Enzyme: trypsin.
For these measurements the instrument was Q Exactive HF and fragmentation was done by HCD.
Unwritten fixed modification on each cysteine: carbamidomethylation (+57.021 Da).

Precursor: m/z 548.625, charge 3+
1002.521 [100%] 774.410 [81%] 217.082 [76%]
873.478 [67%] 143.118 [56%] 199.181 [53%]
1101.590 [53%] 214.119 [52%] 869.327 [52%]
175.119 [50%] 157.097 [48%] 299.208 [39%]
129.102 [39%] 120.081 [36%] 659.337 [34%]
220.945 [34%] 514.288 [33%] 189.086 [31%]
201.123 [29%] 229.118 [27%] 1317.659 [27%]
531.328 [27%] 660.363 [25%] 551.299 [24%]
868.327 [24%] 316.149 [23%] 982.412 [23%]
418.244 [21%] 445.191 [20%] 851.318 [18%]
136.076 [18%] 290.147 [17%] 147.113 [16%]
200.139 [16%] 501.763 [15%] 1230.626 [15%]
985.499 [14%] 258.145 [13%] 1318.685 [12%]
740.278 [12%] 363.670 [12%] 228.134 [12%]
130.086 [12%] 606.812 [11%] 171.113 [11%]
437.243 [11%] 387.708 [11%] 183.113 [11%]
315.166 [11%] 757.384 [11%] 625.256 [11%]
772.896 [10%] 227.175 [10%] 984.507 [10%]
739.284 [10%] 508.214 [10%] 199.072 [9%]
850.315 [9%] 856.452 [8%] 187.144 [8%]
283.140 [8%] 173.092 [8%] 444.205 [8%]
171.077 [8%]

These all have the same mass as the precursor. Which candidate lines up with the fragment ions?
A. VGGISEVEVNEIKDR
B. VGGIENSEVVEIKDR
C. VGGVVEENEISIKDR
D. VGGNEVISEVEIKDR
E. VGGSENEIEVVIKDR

A fits best. Matching b and y ions: 20 for A, 11 for B, 7 for C, 9 for D and 7 for E.

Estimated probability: 99%
Peak assignments:
a2 129.10
internal GI-CO 143.12
b2 157.10
internal GI 171.11
y1 175.12
internal IS-H2O 183.11
internal SE-CO 189.09
internal SE-H2O 199.07
internal IS 201.12
b3 214.12
internal SE 217.08
internal GGI 228.13
internal EV 229.12
internal GIS 258.15
y2 290.15
internal GGIS 315.17
internal SEV 316.15
y6^2 387.71
y3 418.24
y7^2 437.24
internal SEVE 445.19
y8^2 501.76
y4 531.33
y9^2 551.30
y10-H2O^2 606.81
y11^2 659.34
y5 660.36
y6-NH3 757.38
y14^2 772.90
y6 774.41
y7-NH3 856.45
y7 873.48
b10 984.51
y8-NH3 985.50
y8 1002.52
y9 1101.59
y10 1230.63
y11 1317.66